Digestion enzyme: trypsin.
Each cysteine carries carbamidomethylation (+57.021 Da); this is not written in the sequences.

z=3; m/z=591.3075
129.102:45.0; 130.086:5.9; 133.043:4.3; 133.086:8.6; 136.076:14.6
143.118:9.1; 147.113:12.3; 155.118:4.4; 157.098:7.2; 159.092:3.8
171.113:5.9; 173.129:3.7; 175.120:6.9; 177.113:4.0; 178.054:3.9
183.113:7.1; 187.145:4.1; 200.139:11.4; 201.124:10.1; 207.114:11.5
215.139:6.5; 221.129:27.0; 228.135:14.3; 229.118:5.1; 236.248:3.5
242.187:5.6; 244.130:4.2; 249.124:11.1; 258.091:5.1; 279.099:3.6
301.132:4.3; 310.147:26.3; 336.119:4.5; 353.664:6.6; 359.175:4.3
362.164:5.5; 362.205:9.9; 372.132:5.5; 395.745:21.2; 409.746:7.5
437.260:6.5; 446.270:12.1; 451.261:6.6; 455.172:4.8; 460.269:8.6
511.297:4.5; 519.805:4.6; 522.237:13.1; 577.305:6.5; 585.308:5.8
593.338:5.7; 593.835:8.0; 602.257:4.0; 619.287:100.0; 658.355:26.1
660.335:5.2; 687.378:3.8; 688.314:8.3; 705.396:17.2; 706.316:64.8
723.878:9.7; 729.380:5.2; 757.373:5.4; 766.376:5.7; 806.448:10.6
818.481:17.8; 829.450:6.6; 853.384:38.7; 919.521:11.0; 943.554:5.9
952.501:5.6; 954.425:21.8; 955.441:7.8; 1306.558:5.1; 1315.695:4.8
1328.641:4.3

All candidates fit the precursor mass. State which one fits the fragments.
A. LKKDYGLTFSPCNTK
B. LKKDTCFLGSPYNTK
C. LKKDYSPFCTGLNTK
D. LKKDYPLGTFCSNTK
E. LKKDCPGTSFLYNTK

A fits best.

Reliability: secure, 99%
Ions assigned:
619.287,y(5)
706.316,y(6)
129.102,y(1)-H2O
853.384,y(7)
221.129,internal TF-CO
310.147,y(5)^2+
954.425,y(8)
818.481,b(7)
705.396,b(6)
136.076,imm(Y)
522.237,y(4)
147.113,y(1)
249.124,internal TF
919.521,b(8)
362.205,y(3)
143.118,internal GL-CO
460.269,b(8)^2+
688.314,y(6)-H2O
409.746,b(7)^2+
353.664,y(6)^2+
451.261,b(8)-H2O^2+
577.305,b(10)^2+
215.139,internal LT
171.113,internal GL
130.086,y(1)-NH3
585.308,prec-H2O^3+
242.187,b(2)
372.132,internal PCN
258.091,internal PC
336.119,internal DYG
133.043,imm(C(cam))
244.130,internal KD
187.145,internal LT-CO
602.257,y(5)-NH3
687.378,b(6)-H2O
279.099,internal DY